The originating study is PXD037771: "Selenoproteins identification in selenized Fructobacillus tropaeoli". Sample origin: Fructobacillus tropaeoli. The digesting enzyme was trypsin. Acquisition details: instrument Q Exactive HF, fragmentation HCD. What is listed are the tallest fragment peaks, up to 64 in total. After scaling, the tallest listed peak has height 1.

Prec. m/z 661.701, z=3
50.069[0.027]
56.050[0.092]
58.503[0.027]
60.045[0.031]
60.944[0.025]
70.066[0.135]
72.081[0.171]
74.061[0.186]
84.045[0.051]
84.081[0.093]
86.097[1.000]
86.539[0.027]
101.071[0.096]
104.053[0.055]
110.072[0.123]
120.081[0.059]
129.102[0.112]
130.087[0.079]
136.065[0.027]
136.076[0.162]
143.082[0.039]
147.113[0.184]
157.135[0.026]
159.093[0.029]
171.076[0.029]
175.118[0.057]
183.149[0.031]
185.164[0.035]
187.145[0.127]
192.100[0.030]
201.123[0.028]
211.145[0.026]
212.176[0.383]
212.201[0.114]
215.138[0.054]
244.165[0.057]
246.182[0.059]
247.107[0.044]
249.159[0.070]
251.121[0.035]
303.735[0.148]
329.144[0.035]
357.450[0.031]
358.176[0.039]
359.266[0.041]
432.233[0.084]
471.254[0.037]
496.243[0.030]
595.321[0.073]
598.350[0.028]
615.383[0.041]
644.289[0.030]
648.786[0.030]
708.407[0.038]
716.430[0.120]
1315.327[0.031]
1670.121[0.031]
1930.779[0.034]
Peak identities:
60.045 imm S
72.081 imm V
74.061 y1^2
84.045 imm Q-17
84.081 imm K-17
86.097 imm L/I
101.071 imm Q
110.072 imm H
129.102 y1-18
130.087 y1-17
147.113 y1
187.145 a2
201.123 internal IS
215.138 b2
244.165 y4^2
246.182 y2
359.266 y3
471.254 internal ITQQ
595.321 b6
598.350 y5-17
615.383 y5
708.407 b7
716.430 y6
Suggested sequence: LTGSHVISGGGSTITQQLVK, 0.99
Modified residues: none | Chemical formula: C85H147N25O29 | Calculated monoisotopic mass: 1982.0797 Da | Bonds covered: 9 of 19 | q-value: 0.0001